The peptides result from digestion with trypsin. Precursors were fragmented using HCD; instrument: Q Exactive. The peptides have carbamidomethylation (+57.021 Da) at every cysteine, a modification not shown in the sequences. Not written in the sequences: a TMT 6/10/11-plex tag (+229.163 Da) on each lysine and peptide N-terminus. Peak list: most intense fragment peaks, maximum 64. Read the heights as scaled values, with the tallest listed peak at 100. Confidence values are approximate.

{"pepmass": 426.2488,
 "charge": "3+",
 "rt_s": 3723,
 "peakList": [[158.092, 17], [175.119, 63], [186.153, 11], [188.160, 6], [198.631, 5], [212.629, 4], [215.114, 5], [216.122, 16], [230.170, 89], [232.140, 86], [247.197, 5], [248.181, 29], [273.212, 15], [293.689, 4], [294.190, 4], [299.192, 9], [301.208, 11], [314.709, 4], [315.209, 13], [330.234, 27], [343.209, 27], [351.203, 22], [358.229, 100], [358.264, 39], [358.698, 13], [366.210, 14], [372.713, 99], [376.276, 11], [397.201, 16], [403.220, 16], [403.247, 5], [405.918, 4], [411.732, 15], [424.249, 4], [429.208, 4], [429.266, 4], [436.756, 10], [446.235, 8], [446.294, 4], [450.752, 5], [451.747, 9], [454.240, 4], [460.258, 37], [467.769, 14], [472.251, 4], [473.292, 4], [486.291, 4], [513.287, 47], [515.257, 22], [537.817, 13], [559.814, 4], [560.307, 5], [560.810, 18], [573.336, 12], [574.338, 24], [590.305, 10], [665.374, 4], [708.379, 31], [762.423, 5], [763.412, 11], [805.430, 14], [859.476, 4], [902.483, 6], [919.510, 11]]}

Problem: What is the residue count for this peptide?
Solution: A total of 9 residues.

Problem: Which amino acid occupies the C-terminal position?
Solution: R (arginine).

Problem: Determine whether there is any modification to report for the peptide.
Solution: No reportable modification.

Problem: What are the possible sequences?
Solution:
1. QPPPREPAR (high, 98%)

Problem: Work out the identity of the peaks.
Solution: 158.092 [y1-17], 175.119 [y1], 230.170 [whole tag], 330.234 [a1], 343.209 [y3], 358.229 [b1], 403.220 [y7-17^2], 403.247 [b5^2], 411.732 [y7^2], 451.747 [y8-17^2], 454.240 [y4-18], 460.258 [y8^2], 467.769 [b6^2], 472.251 [y4], 708.379 [y6-17], 805.430 [y7-17], 902.483 [y8-17], 919.510 [y8]

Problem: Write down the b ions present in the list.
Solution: b1, b5 and b6.

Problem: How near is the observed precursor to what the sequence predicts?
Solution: A theoretical m/z of 426.2490 puts the error at -0.4 ppm.

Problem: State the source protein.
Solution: GRB10-interacting GYF protein 1 (GIGYF1, O75420), residues 788 to 796.

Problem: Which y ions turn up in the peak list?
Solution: y1, y3, y4, y7 and y8.